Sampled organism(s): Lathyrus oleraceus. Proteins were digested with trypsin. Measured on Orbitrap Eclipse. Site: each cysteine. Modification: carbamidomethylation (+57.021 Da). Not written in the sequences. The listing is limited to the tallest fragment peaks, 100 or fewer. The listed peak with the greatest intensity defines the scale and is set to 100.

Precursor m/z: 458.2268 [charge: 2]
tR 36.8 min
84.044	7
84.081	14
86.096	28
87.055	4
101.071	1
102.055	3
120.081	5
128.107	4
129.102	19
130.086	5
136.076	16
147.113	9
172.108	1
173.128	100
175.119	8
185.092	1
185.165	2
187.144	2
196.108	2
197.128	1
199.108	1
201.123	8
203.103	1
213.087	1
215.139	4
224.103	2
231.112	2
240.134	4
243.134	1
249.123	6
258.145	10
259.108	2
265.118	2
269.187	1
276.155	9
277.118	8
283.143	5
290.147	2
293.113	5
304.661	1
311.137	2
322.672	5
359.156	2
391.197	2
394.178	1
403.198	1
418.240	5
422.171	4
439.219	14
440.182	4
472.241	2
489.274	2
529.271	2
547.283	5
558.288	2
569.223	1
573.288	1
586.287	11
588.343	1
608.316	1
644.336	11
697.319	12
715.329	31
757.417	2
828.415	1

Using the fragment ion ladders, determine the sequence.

The precursor ion at m/z 458.2268 carries charge 2+, so its neutral mass is 914.439 Da.

The y ladder begins at 19.018 (water plus a proton) and is read from the C-terminus:
y1 147.113: +128.095 = K
y2 276.155: +129.042 = E
y3 439.219: +163.064 = Y
y4 586.287: +147.068 = F
y5 715.329: +129.042 = E
y6 828.415: +113.086 = L/I
The last y ion falls 87.03 short of MH+, which corresponds to S

Spectrum assigned to SIEFYEK (calc. 914.439 Da). The ladders do not distinguish L from I.

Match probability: 99%
Fragment annotation:
173.13,a2
715.33,y5
86.10,Imm-L/I
129.10,y1-H2O
136.08,Imm-Y
439.22,y3
84.08,Imm-K-NH3
697.32,y5-H2O
586.29,y4
258.15,y2-H2O
147.11,y1
276.16,y2
201.12,b2
277.12,internal EF
84.04,Imm-E-H2O
249.12,internal EF-CO
130.09,y1-NH3
283.14,internal FY-CO
293.11,internal YE
120.08,Imm-F
422.17,internal EFY-H2O
440.18,internal EFY
215.14,internal IE-CO
102.06,Imm-E
259.11,internal EF-H2O
265.12,internal YE-CO
311.14,internal FY
569.22,internal EFYE
243.13,internal IE
828.42,y6
Apparently also in the isolation window: M(ox)GKPGQTEITLKDDLPEKDR [z=5] - y1 175.12, y2 290.15, y3 418.24, y4 547.28, y5 644.34, y6 757.42